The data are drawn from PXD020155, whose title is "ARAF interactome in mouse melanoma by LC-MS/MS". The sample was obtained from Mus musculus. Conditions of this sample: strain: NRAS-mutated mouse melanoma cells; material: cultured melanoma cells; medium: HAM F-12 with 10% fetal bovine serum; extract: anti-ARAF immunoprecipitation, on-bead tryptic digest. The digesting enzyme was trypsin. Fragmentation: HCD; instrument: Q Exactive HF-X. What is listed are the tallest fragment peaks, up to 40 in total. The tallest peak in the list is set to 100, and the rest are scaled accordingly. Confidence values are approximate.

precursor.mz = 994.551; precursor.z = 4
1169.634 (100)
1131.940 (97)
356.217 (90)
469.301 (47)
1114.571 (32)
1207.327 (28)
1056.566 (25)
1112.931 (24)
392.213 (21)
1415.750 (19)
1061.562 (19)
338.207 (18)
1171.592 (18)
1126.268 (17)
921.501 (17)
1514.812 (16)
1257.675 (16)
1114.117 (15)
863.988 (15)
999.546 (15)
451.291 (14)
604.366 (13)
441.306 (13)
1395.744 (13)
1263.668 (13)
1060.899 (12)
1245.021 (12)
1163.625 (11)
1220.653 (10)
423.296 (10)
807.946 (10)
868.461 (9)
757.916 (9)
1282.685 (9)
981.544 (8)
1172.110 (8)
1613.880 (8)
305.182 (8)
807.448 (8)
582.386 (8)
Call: ELLIIGGVAARDQLSVLDNGVDIVVGTPGRLDDLVSTGK
How sure: good
Other candidates: none
Mods: none; Explained intensity: 79%; Backbone bonds with an ion: 18 of 38; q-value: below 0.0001; Source protein: ATP-dependent RNA helicase DDX1 (Ddx1, Q91VR5); Position in protein: 320-358; Measured neutral mass: 3974.175 Da
Ions assigned: y3 at 305.182, b3-H2O at 338.207, b3 at 356.217, y4 at 392.213, a4 at 441.306, b4-H2O at 451.291, b4 at 469.301, b5 at 582.386, y6 at 604.366, y15++ at 757.916, y16++ at 807.448, y16++ M+1 at 807.946, y17++ at 863.988, y18++ at 921.501, y20++ at 999.546, y21++ at 1056.566, y31+++ at 1060.899, y33+++ at 1112.931, y34+++ at 1131.940, y35+++ at 1169.634, y36+++ at 1207.327, y37+++ at 1245.021, y12 at 1257.675, y25++ at 1263.668, y14 at 1415.750, y15 at 1514.812, y16 at 1613.880